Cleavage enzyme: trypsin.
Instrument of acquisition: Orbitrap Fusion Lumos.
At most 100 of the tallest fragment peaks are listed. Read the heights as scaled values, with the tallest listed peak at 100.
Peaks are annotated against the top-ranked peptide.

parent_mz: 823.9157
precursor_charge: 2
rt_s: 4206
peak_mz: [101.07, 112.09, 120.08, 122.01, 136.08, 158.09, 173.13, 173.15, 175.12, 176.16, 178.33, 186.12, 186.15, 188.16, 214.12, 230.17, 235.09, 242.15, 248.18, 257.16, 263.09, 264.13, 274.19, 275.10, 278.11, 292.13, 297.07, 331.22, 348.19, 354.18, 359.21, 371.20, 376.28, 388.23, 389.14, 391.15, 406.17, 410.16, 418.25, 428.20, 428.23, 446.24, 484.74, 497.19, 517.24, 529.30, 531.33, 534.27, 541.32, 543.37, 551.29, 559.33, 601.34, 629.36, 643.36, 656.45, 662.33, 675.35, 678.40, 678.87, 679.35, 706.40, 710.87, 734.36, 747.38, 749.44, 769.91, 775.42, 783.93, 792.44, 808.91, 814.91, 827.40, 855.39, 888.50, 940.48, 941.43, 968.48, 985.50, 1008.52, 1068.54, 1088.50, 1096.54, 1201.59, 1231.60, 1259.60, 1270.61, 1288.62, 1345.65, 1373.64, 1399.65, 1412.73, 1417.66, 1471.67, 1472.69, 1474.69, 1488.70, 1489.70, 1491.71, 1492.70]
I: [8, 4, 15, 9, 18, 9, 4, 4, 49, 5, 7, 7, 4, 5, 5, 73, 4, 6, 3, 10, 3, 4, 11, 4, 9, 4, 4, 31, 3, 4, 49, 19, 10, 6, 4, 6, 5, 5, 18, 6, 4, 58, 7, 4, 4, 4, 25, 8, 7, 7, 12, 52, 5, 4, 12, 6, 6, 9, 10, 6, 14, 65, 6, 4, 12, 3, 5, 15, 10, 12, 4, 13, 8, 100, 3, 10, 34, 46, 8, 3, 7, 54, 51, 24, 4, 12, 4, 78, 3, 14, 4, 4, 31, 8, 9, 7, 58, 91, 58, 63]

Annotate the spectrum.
[(175.12, "y1"), (274.19, "y2"), (388.23, "y3"), (551.29, "y4"), (679.35, "y5"), (792.44, "y6"), (941.43, "y7"), (1088.50, "y8"), (1201.59, "y9"), (1288.62, "y10"), (359.21, "b1"), (446.24, "b2"), (559.33, "b3"), (706.40, "b4"), (855.39, "b5"), (968.48, "b6"), (1096.54, "b7"), (1259.60, "b8"), (1373.64, "b9"), (158.09, "y1-NH3"), (257.16, "y2-NH3"), (371.20, "y3-NH3"), (534.27, "y4-NH3"), (662.33, "y5-NH3"), (1270.61, "y10-H2O"), (428.23, "b2-H2O"), (541.32, "b3-H2O"), (331.22, "a1"), (418.25, "a2"), (531.33, "a3"), (678.40, "a4"), (827.40, "a5"), (940.48, "a6"), (1068.54, "a7"), (1231.60, "a8"), (1345.65, "a9"), (814.91, "p-H2O^2"), (186.12, "internal NV-CO"), (214.12, "internal NV"), (235.09, "internal C[+45.9877]I-CO"), (242.15, "internal IQ"), (263.09, "internal C[+45.9877]I"), (264.13, "internal QY-CO"), (278.11, "internal YN"), (292.13, "internal QY"), (297.07, "internal FC[+45.9877]"), (348.19, "internal SIF"), (391.15, "internal C[+45.9877]IQ"), (406.17, "internal QYN"), (410.16, "internal IFC[+45.9877]"), (497.19, "internal SIFC[+45.9877]"), (101.07, "Imm-Q"), (112.09, "Imm-R-NH3"), (120.08, "Imm-F"), (136.08, "Imm-Y"), (230.17, "cleaved tag")]

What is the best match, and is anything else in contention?
- [+229.1629]-ESIFC[+45.9877]IQYNVR [0.99]